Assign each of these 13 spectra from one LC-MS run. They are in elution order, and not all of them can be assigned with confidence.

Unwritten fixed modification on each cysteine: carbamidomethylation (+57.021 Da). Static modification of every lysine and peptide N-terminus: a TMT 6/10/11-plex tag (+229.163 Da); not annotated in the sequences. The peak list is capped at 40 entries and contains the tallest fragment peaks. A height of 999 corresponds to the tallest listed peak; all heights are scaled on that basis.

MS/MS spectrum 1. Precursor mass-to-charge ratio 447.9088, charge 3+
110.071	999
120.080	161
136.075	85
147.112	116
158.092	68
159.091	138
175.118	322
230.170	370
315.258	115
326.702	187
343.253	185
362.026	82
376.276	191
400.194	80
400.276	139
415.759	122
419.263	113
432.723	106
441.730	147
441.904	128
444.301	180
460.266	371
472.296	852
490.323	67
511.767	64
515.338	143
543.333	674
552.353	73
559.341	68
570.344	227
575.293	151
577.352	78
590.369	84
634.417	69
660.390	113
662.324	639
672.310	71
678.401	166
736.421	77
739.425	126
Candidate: LEAHSDWVR - very strong
Chemical formula: C57[13C]4H93N16[15N]O17; Monoisotopic mass: 1340.7040 Da; Precursor mass error: +0.4 ppm; Explained intensity: 70%
Fragment matches:
175.12 → y(1)
460.27 → y(3)
575.29 → y(4)
662.32 → y(5)
400.19 → y(6)++
343.25 → b(1)
472.30 → b(2)
543.33 → b(3)
441.73 → b(6)++
158.09 → y(1)-NH3
432.72 → b(6)-H2O++
315.26 → a(1)
444.30 → a(2)
515.34 → a(3)
441.90 → p-H2O+++
110.07 → immonium H
159.09 → immonium W
230.17 → intact tag

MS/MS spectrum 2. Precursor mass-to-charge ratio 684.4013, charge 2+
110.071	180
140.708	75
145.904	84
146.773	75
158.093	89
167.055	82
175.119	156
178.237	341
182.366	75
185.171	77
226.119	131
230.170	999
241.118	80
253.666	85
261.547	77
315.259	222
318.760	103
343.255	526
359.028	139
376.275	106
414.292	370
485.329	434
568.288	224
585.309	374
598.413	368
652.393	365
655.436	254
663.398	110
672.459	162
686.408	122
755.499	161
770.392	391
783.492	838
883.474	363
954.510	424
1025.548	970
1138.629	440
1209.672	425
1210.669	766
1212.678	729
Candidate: LAALGQPQAGGR - very strong
Chemical formula: C56[13C]4H103N18[15N]O17; Monoisotopic mass: 1366.7884 Da; Precursor mass error: -0.2 ppm; Explained intensity: 61%
Fragment matches:
175.12 → y(1)
585.31 → y(6)
770.39 → y(8)
883.47 → y(9)
954.51 → y(10)
1025.55 → y(11)
343.26 → b(1)
414.29 → b(2)
485.33 → b(3)
598.41 → b(4)
655.44 → b(5)
783.49 → b(6)
158.09 → y(1)-NH3
568.29 → y(6)-NH3
315.26 → a(1)
755.50 → a(6)
226.12 → internal-QP
230.17 → intact tag

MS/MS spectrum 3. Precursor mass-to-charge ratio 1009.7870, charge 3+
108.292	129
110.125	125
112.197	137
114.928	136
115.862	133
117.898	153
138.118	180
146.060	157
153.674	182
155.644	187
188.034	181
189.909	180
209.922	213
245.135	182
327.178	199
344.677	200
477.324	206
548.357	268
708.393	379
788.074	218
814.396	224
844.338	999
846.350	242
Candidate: FRDEECSCVCDVGYGGAQCATK - weak
Fragment matches:
477.32 → y(2)
548.36 → y(3)
708.39 → y(4)
844.34 → b(11)++

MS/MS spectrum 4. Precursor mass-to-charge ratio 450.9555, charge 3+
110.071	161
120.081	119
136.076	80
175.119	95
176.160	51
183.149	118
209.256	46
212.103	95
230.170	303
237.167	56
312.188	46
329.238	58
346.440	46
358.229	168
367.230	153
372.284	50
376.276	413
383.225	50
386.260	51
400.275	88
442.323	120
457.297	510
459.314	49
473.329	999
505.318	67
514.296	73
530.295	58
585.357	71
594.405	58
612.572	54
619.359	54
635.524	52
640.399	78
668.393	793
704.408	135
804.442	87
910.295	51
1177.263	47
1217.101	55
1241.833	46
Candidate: QVPNPLPK - strong
Chemical formula: C57[13C]8H109N13[15N]2O15; Monoisotopic mass: 1349.8437 Da; Precursor mass error: +0.7 ppm; Explained intensity: 60%
Fragment matches:
376.28 → y(1)
473.33 → y(2)
237.17 → y(2)++
358.23 → b(1)
457.30 → b(2)
668.39 → b(4)
640.40 → a(4)
212.10 → internal-PN
230.17 → intact tag

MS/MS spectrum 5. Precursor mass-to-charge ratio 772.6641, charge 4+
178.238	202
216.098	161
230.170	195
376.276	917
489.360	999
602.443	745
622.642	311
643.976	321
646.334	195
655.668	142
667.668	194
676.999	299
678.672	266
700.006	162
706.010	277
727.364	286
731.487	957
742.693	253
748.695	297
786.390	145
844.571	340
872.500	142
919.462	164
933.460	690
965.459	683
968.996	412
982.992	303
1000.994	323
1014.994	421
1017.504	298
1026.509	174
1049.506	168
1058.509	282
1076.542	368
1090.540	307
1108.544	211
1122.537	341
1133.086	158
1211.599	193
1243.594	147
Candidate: M[Oxidation]RPGEERPLEGGACSGVSQLELLK - strong
Chemical formula: C125[13C]8H225N35[15N]2O42S2; Monoisotopic mass: 3086.6258 Da; Precursor mass error: +0.5 ppm; Explained intensity: 57%
Fragment matches:
376.28 → y(1)
489.36 → y(2)
602.44 → y(3)
731.49 → y(4)
844.57 → y(5)
965.46 → b(16)++
643.98 → b(16)+++
1014.99 → b(17)++
677.00 → b(17)+++
1058.51 → b(18)++
706.01 → b(18)+++
1122.54 → b(19)++
748.70 → b(19)+++
786.39 → b(20)+++
1243.59 → b(21)++
1049.51 → b(18)-H2O++
216.10 → internal-SQ
230.17 → intact tag

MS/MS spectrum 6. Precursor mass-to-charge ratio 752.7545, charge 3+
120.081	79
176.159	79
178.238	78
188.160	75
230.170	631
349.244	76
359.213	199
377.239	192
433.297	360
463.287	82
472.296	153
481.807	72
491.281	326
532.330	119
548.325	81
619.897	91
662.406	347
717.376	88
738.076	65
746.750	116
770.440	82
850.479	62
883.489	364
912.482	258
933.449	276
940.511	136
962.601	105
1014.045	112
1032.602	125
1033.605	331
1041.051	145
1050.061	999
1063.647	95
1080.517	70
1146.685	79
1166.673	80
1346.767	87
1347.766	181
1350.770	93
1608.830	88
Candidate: FNPETDFLTGKDGK - very strong
Chemical formula: C94[13C]12H165N20[15N]3O30; Monoisotopic mass: 2255.2406 Da; Precursor mass error: +0.5 ppm; Explained intensity: 56%
Fragment matches:
433.30 → y(2)
548.33 → y(3)
962.60 → y(5)
481.81 → y(5)++
1063.65 → y(6)
532.33 → y(6)++
662.41 → y(8)++
770.44 → y(10)++
883.49 → y(12)++
940.51 → y(13)++
377.24 → b(1)
491.28 → b(2)
717.38 → b(4)
933.45 → b(6)
1080.52 → b(7)
912.48 → b(12)++
349.24 → a(1)
463.29 → a(2)
746.75 → p-H2O+++
120.08 → immonium F
230.17 → intact tag

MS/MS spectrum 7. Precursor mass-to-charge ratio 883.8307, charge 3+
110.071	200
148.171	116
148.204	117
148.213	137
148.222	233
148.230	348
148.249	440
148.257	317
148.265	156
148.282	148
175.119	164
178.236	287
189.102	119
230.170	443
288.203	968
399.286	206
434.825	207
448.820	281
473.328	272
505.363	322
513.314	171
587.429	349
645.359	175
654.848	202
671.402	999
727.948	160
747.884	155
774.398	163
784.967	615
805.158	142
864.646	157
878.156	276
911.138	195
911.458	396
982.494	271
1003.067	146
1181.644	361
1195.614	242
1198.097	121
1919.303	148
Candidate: KPLVLCGDLNVAHEEIDLR - very strong
Chemical formula: C111[13C]8H199N29[15N]2O34S; Monoisotopic mass: 2648.4726 Da; Precursor mass error: -0.9 ppm; Explained intensity: 64%
Fragment matches:
175.12 → y(1)
288.20 → y(2)
645.36 → y(5)
774.40 → y(6)
911.46 → y(7)
982.49 → y(8)
1195.61 → y(10)
654.85 → y(11)++
587.43 → b(1)
399.29 → b(3)++
448.82 → b(4)++
505.36 → b(5)++
671.40 → b(8)++
727.95 → b(9)++
784.97 → b(10)++
1003.07 → b(14)++
1181.64 → b(17)++
878.16 → p-NH3+++
110.07 → immonium H
230.17 → intact tag

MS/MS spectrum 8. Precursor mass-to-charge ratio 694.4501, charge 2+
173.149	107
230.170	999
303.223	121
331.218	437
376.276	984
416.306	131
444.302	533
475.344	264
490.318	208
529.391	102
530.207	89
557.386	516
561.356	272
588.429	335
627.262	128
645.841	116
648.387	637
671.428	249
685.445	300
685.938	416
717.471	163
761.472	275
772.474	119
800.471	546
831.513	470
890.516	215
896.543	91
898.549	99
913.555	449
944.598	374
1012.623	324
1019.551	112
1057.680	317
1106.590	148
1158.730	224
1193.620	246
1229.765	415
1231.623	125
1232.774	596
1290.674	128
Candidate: LTIQDLVK - weak / LITQDLVK - very weak
Fragment matches (best match):
376.28 → y(1)
475.34 → y(2)
588.43 → y(3)
831.51 → y(5)
944.60 → y(6)
444.30 → b(2)
557.39 → b(3)
685.45 → b(4)
800.47 → b(5)
913.56 → b(6)
1012.62 → b(7)
416.31 → a(2)
529.39 → a(3)
772.47 → a(5)
685.94 → p-NH3++
230.17 → intact tag

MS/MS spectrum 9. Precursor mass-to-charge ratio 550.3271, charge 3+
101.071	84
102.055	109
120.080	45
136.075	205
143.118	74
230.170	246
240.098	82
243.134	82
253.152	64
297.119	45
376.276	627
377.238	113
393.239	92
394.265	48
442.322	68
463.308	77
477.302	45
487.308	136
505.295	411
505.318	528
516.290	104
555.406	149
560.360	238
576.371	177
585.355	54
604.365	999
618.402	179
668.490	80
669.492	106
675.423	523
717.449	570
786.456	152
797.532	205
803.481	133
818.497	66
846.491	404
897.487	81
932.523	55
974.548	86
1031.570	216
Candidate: FQVLEQGLEK - very strong
Chemical formula: C70[13C]8H127N15[15N]2O21; Monoisotopic mass: 1647.9602 Da; Precursor mass error: -0.4 ppm; Explained intensity: 78%
Fragment matches:
376.28 → y(1)
505.32 → y(2)
618.40 → y(3)
675.42 → y(4)
803.48 → y(5)
932.52 → y(6)
377.24 → b(1)
505.30 → b(2)
604.37 → b(3)
717.45 → b(4)
846.49 → b(5)
974.55 → b(6)
1031.57 → b(7)
487.31 → y(2)-H2O
786.46 → y(5)-NH3
393.24 → y(5)-H2O++
477.30 → a(2)
576.37 → a(3)
818.50 → a(5)
243.13 → internal-LE
101.07 → immonium Q
102.06 → immonium E
120.08 → immonium F
230.17 → intact tag
Likely also present: IVILEYQPSK (3+, m/z 550.01): b(2) 442.32, y(2) 463.31, b(3) 555.41, y(3) 560.36, b(4) 668.49, b(5) 797.53

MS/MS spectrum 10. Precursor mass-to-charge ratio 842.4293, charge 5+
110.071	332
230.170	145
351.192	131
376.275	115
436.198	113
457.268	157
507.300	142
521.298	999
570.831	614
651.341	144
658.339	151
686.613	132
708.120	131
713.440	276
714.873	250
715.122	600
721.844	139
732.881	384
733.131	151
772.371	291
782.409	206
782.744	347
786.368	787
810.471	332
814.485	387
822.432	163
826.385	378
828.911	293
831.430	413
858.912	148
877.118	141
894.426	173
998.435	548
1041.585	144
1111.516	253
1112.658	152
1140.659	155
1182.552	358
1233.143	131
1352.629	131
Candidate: RGEEVLQVPMSSTSPDRVFFHLNAVALGDGGLYTCR - strong
Chemical formula: C181[13C]4H292N51[15N]O56S2; Monoisotopic mass: 4207.1146 Da; Precursor mass error: -1.1 ppm; Explained intensity: 52%
Fragment matches:
436.20 → y(3)
826.39 → y(7)
998.44 → y(9)
1111.52 → y(10)
1182.55 → y(11)
351.19 → b(4)++
457.27 → b(6)++
1041.59 → b(7)
521.30 → b(7)++
1140.66 → b(8)
570.83 → b(8)++
822.43 → b(13)++
782.41 → b(19)+++
831.43 → b(20)+++
877.12 → b(21)+++
1112.66 → a(8)
110.07 → immonium H
230.17 → intact tag
782.74 → b(19)+++ M+1

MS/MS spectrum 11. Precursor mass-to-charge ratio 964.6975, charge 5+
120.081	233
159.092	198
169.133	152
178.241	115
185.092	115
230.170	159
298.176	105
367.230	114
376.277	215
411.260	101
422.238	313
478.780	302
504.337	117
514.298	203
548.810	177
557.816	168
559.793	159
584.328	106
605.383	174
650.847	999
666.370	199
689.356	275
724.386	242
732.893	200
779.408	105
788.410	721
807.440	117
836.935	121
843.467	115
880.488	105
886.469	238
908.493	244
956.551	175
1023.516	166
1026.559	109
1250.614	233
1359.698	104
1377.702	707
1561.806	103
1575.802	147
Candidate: HPHELLASADFQPVPSIIGVNNDEYGWLIPSGLDTSDTQK - strong
Chemical formula: C211[13C]8H334N52[15N]2O68; Monoisotopic mass: 4818.4547 Da; Precursor mass error: -0.7 ppm; Explained intensity: 86%
Fragment matches:
376.28 → y(1)
504.34 → y(2)
605.38 → y(3)
807.44 → y(5)
908.49 → y(6)
1023.52 → y(7)
1377.70 → y(11)
689.36 → y(11)++
367.23 → b(1)
843.47 → b(5)
422.24 → b(5)++
956.55 → b(6)
478.78 → b(6)++
514.30 → b(7)++
557.82 → b(8)++
650.85 → b(10)++
724.39 → b(11)++
1575.80 → b(12)
788.41 → b(12)++
836.94 → b(13)++
886.47 → b(14)++
559.79 → y(8)-H2O++
1359.70 → y(11)-H2O
548.81 → b(8)-H2O++
584.33 → b(9)-H2O++
779.41 → b(12)-H2O++
185.09 → internal-PS
298.18 → internal-PSI
411.26 → internal-PSII
120.08 → immonium F
159.09 → immonium W
230.17 → intact tag

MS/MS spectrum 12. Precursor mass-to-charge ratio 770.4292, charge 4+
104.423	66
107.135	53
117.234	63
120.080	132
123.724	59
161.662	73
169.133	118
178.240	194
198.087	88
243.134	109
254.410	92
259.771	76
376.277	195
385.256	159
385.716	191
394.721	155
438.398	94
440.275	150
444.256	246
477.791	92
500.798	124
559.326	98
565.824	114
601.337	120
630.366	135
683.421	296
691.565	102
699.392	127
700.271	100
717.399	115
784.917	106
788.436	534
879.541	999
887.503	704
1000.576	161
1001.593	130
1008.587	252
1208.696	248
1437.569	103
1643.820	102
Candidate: SELASAVLEAVENNTLSIEPVGLQPIR - strong
Chemical formula: C132[13C]4H229N34[15N]O45; Monoisotopic mass: 3077.6811 Da; Precursor mass error: +2.1 ppm; Explained intensity: 55%
Fragment matches:
385.26 → y(3)
683.42 → y(6)
879.54 → y(8)
440.28 → y(8)++
1008.59 → y(9)
1208.70 → y(11)
559.33 → b(3)
630.37 → b(4)
717.40 → b(5)
788.44 → b(6)
887.50 → b(7)
699.39 → b(5)-H2O
243.13 → internal-EL

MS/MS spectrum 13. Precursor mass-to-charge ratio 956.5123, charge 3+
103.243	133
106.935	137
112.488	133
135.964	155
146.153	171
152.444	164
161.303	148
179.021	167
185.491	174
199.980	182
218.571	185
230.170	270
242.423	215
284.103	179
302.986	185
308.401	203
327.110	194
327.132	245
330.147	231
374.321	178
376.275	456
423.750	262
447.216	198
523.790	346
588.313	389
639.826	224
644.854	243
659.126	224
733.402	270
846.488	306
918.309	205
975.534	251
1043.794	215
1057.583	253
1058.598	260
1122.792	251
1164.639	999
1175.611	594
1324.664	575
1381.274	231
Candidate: FGEGLLEAELAALCPATLAPYYLR - strong
Chemical formula: C130[13C]4H208N29[15N]O37S; Monoisotopic mass: 2866.5142 Da; Precursor mass error: +0.3 ppm; Explained intensity: 31%
Fragment matches:
1164.64 → y(10)
1324.66 → y(11)
733.40 → b(5)
846.49 → b(6)
975.53 → b(7)
1175.61 → b(9)
230.17 → intact tag

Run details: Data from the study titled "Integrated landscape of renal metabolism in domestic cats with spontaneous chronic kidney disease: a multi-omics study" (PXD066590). Sample origin: Felis catus. Conditions of this sample: material: kidney medulla. Proteins were proteolysed with trypsin. The peptides were measured on Orbitrap Fusion Lumos.